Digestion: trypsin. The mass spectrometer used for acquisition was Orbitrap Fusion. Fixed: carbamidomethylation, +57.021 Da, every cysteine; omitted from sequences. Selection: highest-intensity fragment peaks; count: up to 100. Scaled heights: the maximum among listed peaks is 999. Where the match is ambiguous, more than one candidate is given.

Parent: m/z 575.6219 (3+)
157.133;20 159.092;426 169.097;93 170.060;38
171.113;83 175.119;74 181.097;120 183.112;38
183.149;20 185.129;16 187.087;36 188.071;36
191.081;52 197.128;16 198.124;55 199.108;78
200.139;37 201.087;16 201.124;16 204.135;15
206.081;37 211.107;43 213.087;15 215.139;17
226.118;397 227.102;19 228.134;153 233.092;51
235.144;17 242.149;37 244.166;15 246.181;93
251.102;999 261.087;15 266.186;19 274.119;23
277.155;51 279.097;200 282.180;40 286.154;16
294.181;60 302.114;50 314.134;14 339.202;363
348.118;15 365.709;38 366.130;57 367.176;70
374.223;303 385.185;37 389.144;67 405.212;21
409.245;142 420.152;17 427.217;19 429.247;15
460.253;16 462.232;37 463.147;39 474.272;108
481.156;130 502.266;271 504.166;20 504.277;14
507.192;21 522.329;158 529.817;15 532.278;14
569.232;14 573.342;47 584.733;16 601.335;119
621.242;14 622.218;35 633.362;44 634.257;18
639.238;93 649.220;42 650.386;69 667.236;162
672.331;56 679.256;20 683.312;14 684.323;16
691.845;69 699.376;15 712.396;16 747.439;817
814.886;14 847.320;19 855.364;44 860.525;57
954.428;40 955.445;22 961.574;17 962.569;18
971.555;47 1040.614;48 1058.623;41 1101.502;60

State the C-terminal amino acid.
Lysine (K).

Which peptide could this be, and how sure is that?
DYSDWPTIPQLYVK
Reliability: confident

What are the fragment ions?
251.102  a2
747.439  y6
159.092  imm(W)
226.118  PQ internal
339.202  IPQ internal
374.223  y6(2+)
502.266  PQLY internal
279.097  b2
667.236  b5
522.329  y4
409.245  y3
481.156  b4
181.097  PT-H2O internal
601.335  PQLYV internal
246.181  y2
639.238  a5
171.113  PT-CO internal
199.108  PT internal
367.176  WPT-H2O internal
650.386  y5
389.144  SDW internal
860.525  y7
366.130  b3
198.124  PQ-CO internal
277.155  LY internal
302.114  DW internal
1040.614  y9-H2O
633.362  y5-NH3
649.220  b5-H2O
1058.623  y9
463.147  b4-H2O
365.709  y6-NH3(2+)
385.185  WPT internal
242.149  QL internal
274.119  DW-CO internal
405.212  QLY internal
847.320  b7-H2O
962.569  y8 iso1
215.139  TI internal
961.574  y8
197.128  TI-H2O internal
261.087  b2-H2O
348.118  b3-H2O
529.817  y9(2+)